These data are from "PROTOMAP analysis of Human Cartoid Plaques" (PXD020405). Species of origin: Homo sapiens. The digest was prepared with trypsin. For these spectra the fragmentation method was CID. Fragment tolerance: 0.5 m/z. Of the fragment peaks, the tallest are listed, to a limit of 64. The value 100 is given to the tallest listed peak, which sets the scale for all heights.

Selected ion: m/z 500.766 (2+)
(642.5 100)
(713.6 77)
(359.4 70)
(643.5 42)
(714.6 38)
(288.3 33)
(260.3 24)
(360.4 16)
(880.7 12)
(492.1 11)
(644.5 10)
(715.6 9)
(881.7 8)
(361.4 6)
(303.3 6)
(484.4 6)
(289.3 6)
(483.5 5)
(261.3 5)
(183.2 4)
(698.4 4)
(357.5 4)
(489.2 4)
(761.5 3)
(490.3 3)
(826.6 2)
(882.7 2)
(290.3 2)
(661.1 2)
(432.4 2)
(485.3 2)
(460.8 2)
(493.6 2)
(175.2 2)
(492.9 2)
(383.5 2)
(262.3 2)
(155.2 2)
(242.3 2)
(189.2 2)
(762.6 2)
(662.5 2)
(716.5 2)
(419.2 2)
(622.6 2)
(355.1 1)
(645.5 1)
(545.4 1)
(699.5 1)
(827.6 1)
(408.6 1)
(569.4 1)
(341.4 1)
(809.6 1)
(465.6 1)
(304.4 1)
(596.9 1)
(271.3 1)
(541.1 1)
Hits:
#1 C(+71.04)LAPLEGAR (moderate)
Observed mass: 999.517 Da
Labelled peaks:
303.3: y3
432.4: y4
642.5: y6
713.6: y7
357.5: y7^2
288.3: b2
359.4: b3
698.4: b6
260.3: a2
492.1: parent-H2O^2
360.4: b3+i
643.5: y6+i
699.5: b6+i
714.6: y7+i